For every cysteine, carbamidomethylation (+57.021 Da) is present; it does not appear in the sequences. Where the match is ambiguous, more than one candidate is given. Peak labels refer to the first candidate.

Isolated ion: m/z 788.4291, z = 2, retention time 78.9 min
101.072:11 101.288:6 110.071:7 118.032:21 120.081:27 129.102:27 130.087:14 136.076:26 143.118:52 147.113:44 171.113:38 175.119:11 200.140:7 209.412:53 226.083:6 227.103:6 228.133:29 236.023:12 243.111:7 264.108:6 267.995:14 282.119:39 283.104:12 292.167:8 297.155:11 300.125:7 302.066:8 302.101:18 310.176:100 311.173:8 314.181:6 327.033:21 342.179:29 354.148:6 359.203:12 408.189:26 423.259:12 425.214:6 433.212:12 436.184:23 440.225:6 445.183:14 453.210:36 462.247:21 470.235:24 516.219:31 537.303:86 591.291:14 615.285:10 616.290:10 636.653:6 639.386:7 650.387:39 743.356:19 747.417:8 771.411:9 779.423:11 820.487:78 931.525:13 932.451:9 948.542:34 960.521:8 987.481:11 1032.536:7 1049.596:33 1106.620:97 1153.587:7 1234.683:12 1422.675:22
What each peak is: imm. Q 101.07; y(1)-H2O+ 129.10; y(1)-NH3+ 130.09; imm. Y 136.08; a(2)+ 143.12; y(1)+ 147.11; b(2)+ 171.11; a(3)+ 200.14; b(3)+ 228.13; internal NQ 243.11; y(2)-H2O+ 292.17; y(2)+ 310.18; a(4)+ 314.18; b(4)+ 342.18; y(3)+ 423.26; b(5)-NH3+ 453.21; b(5)+ 470.24; y(4)+ 537.30; y(5)+ 650.39; precursor-H2O++ 779.42; y(7)+ 820.49; y(8)-NH3+ 931.53; y(8)+ 948.54; y(9)+ 1049.60; y(10)+ 1106.62; b(12)+ 1153.59; y(11)+ 1234.68
Best hit: GLGNQGTQGLINIYK
P(correct): 99%
Modifications: none; Elemental formula: C69H114N20O22; Calculated monoisotopic mass: 1574.8417 Da; Species: Liquorilactobacillus hordei; Order taken from the database: G1-L2, G9-L10

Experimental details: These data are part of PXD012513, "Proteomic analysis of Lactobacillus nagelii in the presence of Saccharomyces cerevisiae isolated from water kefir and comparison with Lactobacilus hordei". Recorded for this sample: organism: Liquorilactobacillus hordei; strain: TMW 1.1822; material: whole culture cells; treatment: none (single culture); time: 10 hour; medium: water kefir medium. Digestion was done with trypsin. Note that the data were acquired on Q Exactive HF with HCD fragmentation.